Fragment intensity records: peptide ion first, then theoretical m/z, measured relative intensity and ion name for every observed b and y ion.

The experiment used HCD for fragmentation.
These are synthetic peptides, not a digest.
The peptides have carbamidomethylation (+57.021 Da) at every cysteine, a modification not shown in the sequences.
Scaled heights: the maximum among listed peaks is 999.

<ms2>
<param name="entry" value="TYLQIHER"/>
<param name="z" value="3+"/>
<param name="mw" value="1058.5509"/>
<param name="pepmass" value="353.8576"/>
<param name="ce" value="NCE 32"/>
<peaks>
<p moz="175.119" intensity="450" ann="y1"/>
<p moz="221.114" intensity="200" ann="y3^2+"/>
<p moz="277.656" intensity="60" ann="y4^2+"/>
<p moz="304.162" intensity="290" ann="y2"/>
<p moz="341.685" intensity="80" ann="y5^2+"/>
<p moz="398.227" intensity="90" ann="y6^2+"/>
<p moz="441.220" intensity="769" ann="y3"/>
<p moz="554.305" intensity="999" ann="y4"/>
<p moz="682.363" intensity="639" ann="y5"/>
<p moz="795.447" intensity="150" ann="y6"/>
</peaks>
</ms2>

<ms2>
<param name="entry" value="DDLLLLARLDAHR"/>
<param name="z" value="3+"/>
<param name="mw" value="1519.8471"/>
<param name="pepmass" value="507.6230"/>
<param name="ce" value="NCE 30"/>
<peaks>
<p moz="175.119" intensity="90" ann="y1"/>
<p moz="231.061" intensity="150" ann="b2"/>
<p moz="344.145" intensity="240" ann="b3"/>
<p moz="383.215" intensity="110" ann="y3"/>
<p moz="384.217" intensity="40" ann="y6^2+"/>
<p moz="419.736" intensity="120" ann="y7^2+"/>
<p moz="457.229" intensity="60" ann="b4"/>
<p moz="476.278" intensity="390" ann="y8^2+"/>
<p moz="532.820" intensity="999" ann="y9^2+"/>
<p moz="570.313" intensity="20" ann="b5"/>
<p moz="589.362" intensity="779" ann="y10^2+"/>
<p moz="611.326" intensity="30" ann="y5"/>
<p moz="645.904" intensity="320" ann="y11^2+"/>
<p moz="703.417" intensity="40" ann="y12^2+"/>
</peaks>
</ms2>

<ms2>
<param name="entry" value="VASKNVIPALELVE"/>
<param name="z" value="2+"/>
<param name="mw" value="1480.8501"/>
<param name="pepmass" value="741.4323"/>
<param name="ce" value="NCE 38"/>
<peaks>
<p moz="148.060" intensity="321" ann="y1"/>
<p moz="171.113" intensity="138" ann="b2"/>
<p moz="247.129" intensity="494" ann="y2"/>
<p moz="258.145" intensity="34" ann="b3"/>
<p moz="356.721" intensity="80" ann="b7^2+"/>
<p moz="360.213" intensity="23" ann="y3"/>
<p moz="386.240" intensity="69" ann="b4"/>
<p moz="405.248" intensity="230" ann="b8^2+"/>
<p moz="440.766" intensity="310" ann="b9^2+"/>
<p moz="497.308" intensity="149" ann="b10^2+"/>
<p moz="500.283" intensity="241" ann="b5"/>
<p moz="561.830" intensity="34" ann="b11^2+"/>
<p moz="599.351" intensity="425" ann="b6"/>
<p moz="712.435" intensity="999" ann="b7"/>
<p moz="770.429" intensity="57" ann="y7"/>
<p moz="809.488" intensity="23" ann="b8"/>
<p moz="880.525" intensity="620" ann="b9"/>
<p moz="993.609" intensity="161" ann="b10"/>
<p moz="1122.652" intensity="276" ann="b11"/>
<p moz="1235.736" intensity="23" ann="b12"/>
</peaks>
</ms2>

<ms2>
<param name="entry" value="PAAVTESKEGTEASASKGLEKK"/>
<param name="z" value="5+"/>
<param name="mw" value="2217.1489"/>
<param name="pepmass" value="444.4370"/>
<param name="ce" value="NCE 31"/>
<peaks>
<p moz="147.113" intensity="30" ann="y1"/>
<p moz="169.097" intensity="579" ann="b2"/>
<p moz="202.629" intensity="20" ann="y3^2+"/>
<p moz="240.134" intensity="999" ann="b3"/>
<p moz="275.208" intensity="20" ann="y2"/>
<p moz="339.203" intensity="619" ann="b4"/>
<p moz="340.201" intensity="100" ann="y10^3+"/>
<p moz="383.215" intensity="80" ann="y11^3+"/>
<p moz="392.714" intensity="70" ann="b8^2+"/>
<p moz="404.250" intensity="240" ann="y3"/>
<p moz="430.764" intensity="60" ann="y8^2+"/>
<p moz="440.250" intensity="230" ann="b5"/>
<p moz="474.280" intensity="100" ann="y9^2+"/>
<p moz="485.746" intensity="60" ann="b10^2+"/>
<p moz="509.798" intensity="30" ann="y10^2+"/>
<p moz="536.269" intensity="210" ann="b11^2+"/>
<p moz="550.628" intensity="50" ann="y16^3+"/>
<p moz="569.293" intensity="70" ann="b6"/>
<p moz="574.320" intensity="509" ann="y11^2+"/>
<p moz="593.643" intensity="40" ann="y17^3+"/>
<p moz="627.325" intensity="100" ann="y18^3+"/>
<p moz="653.354" intensity="40" ann="y13^2+"/>
<p moz="656.325" intensity="50" ann="b7"/>
<p moz="717.875" intensity="50" ann="y14^2+"/>
<p moz="784.420" intensity="20" ann="b8"/>
</peaks>
</ms2>